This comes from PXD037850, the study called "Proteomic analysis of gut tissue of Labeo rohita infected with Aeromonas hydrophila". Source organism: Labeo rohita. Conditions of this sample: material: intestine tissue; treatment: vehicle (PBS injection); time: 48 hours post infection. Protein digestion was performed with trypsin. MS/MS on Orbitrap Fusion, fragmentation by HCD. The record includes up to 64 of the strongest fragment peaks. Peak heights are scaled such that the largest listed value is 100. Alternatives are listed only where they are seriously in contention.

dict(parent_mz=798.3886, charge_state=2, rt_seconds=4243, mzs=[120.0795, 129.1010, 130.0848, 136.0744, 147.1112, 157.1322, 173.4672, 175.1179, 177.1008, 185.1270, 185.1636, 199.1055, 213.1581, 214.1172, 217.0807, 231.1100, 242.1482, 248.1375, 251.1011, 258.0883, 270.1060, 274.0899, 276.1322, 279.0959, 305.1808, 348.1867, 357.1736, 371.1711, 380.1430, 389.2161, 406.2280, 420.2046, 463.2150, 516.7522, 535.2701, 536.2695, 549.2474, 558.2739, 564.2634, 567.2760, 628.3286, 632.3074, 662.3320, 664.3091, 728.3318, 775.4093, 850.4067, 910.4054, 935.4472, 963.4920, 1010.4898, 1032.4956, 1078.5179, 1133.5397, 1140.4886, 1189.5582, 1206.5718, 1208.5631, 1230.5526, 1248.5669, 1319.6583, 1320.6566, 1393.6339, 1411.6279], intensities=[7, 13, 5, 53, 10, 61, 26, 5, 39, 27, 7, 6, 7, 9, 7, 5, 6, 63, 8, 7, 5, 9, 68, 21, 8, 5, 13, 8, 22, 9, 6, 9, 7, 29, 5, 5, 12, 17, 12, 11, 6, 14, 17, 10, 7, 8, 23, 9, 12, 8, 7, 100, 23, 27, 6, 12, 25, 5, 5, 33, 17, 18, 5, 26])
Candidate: AIYDTPC[Carbamidomethyl]ILEDASK
ID confidence: 0.99
Alternative assignments: n/a
Formula: C69H110N16O25S
Calculated monoisotopic mass: 1594.7549 Da
Share of listed intensity explained: 55%
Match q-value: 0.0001
Organism: Labeo rohita
Neutral mass: 1594.763 Da
Peaks accounted for: y1-H2O at 129.1010, y1-NH3 at 130.0848, imm Y at 136.0744, y1 at 147.1112, a2 at 157.1322, b2 at 185.1270, internal TP at 199.1055, internal DT at 217.0807, internal YD-CO at 251.1011, internal PC[Carbamidomethyl] at 258.0883, internal YD at 279.0959, y3 at 305.1808, b3 at 348.1867, internal PC[Carbamidomethyl]I at 371.1711, internal YDT at 380.1430, y4 at 420.2046, b4 at 463.2150, y9++ at 516.7522, a5 at 536.2695, y5 at 549.2474, y10-H2O++ at 558.2739, b5 at 564.2634, y10++ at 567.2760, y6 at 662.3320, y7 at 775.4093, y8 at 935.4472, y9 at 1032.4956, y10 at 1133.5397, y11-H2O at 1230.5526, y11 at 1248.5669, y12-H2O at 1393.6339, y12 at 1411.6279